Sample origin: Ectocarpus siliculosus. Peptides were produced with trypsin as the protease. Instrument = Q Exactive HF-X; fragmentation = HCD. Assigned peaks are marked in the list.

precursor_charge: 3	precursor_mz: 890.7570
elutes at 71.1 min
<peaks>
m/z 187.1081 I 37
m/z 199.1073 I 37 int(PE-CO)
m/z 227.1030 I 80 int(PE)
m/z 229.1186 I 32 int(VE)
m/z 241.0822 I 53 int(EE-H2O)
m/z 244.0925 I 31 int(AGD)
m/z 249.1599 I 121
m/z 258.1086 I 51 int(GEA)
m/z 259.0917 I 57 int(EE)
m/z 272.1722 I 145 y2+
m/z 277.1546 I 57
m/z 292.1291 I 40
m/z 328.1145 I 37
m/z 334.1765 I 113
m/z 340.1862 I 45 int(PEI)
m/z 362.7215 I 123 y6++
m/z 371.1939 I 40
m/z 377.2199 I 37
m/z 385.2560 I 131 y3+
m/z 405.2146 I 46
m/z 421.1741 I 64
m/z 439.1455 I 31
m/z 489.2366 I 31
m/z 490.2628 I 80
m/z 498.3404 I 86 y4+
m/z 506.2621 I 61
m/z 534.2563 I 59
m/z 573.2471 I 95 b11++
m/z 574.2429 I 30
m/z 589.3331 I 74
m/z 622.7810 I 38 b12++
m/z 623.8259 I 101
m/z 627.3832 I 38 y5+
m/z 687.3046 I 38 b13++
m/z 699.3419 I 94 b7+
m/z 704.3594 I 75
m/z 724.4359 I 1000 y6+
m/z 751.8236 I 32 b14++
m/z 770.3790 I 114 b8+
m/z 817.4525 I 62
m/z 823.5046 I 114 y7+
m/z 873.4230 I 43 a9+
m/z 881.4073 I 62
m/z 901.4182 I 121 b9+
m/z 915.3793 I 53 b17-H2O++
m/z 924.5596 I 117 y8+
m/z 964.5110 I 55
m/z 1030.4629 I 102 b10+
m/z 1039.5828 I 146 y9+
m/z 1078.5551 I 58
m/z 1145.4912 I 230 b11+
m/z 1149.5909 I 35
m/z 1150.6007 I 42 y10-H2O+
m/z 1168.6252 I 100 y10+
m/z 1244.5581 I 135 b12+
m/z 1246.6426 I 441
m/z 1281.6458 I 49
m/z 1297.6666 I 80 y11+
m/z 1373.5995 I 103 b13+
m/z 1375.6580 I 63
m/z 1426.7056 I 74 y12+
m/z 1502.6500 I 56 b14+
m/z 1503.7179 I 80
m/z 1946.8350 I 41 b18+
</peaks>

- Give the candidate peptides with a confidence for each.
  LRGEAGDAMEDVEEEDTVPEILPR, probability 0.99